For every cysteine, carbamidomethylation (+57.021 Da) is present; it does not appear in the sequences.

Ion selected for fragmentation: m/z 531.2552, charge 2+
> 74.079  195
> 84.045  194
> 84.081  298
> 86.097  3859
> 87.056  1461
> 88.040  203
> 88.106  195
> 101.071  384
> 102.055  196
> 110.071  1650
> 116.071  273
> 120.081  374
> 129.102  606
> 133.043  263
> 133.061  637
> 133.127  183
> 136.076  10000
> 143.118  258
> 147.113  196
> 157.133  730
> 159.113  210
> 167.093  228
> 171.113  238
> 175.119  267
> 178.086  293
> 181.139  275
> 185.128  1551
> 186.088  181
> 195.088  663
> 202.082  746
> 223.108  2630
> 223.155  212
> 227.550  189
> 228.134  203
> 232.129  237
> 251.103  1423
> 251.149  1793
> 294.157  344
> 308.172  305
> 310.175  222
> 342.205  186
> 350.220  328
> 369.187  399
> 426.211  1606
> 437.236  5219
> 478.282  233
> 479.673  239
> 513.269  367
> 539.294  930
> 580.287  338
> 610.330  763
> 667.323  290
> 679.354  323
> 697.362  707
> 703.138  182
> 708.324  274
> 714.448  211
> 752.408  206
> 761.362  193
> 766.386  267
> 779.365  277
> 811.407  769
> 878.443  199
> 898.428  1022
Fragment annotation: 136.076 immonium Y, 86.097 immonium L/I, 223.108 a2, 110.071 immonium H, 426.211 y4, 185.128 int AL, 87.056 immonium N, 251.103 b2, 539.294 y5, 811.407 y8, 610.330 y6, 202.082 int SN, 157.133 int AL-CO, 697.362 y7, 195.088 int GH, 133.061 y1, 369.187 y3, 294.157 int GHV, 679.354 y7-H2O, 308.172 int LGH, 143.118 int LG-CO, 171.113 int LG, 232.129 y2, 167.093 int GH-CO
Top hit: YSNSALGHVN 99%
Modifications: none; Molecular formula: C45H68N14O16; Species: Homo sapiens; Residues whose order the peaks leave open: Y1-S2

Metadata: Taxon: Homo sapiens. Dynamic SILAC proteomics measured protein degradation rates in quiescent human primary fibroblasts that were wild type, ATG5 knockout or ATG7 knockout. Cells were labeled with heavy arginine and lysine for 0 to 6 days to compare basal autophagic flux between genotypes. Conditions of this sample: strain: HCA2-hTert; material: primary fibroblasts; genotype: ATG5 knockout; treatment: heavy SILAC labeling (13C6 Arg, 13C6 Lys); time: 4 days of labeling; medium: SILAC MEM with 15% dialyzed FBS; setting: confluent quiescent culture; fraction: 8. Peptides were fragmented with HCD.